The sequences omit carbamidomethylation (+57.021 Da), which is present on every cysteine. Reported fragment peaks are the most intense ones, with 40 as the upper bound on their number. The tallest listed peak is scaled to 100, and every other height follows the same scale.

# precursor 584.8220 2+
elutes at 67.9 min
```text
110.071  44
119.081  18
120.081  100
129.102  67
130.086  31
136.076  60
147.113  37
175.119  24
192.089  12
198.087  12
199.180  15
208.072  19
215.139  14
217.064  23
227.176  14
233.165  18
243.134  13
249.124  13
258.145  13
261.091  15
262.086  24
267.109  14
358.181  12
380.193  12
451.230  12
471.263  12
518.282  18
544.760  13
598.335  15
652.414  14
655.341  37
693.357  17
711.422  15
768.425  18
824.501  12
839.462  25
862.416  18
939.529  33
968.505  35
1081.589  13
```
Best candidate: TQDLLFYIR (very strong)
Modified residues: none
Error: +0.5 ppm
Intensity explained: 28%
Bonds covered: 5 of 8
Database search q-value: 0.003
Precursor neutral mass: 1167.629 Da
Residues the ladder does not order: T1-Q2, F6-I8
Assignments:
```text
110.071  44 = ?
119.081  18 = ?
120.081  100 = immonium F
129.102  67 = ?
130.086  31 = ?
136.076  60 = immonium Y
147.113  37 = ?
175.119  24 = y1
192.089  12 = ?
198.087  12 = ?
199.180  15 = ?
208.072  19 = ?
215.139  14 = ?
217.064  23 = ?
227.176  14 = ?
233.165  18 = ?
243.134  13 = ?
249.124  13 = ?
258.145  13 = ?
261.091  15 = ?
262.086  24 = ?
267.109  14 = ?
358.181  12 = ?
380.193  12 = ?
451.230  12 = ?
471.263  12 = ?
518.282  18 = ?
544.760  13 = ?
598.335  15 = y4
652.414  14 = ?
655.341  37 = ?
693.357  17 = ?
711.422  15 = y5
768.425  18 = ?
824.501  12 = y6
839.462  25 = ?
862.416  18 = ?
939.529  33 = y7
968.505  35 = ?
1081.589  13 = ?
```
Probably mixed in: M[Oxidation]NMEFIEAIHELEK/3 at m/z 583.94, with y1 147.11, b2 262.09, y4 518.28, y5 655.34, y6 768.43, y7 839.46, y8 968.51, y9 1081.59

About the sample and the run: Peptides were produced with trypsin as the protease. The fragmentation method was HCD, and the measurements were made on Orbitrap Exploris 480.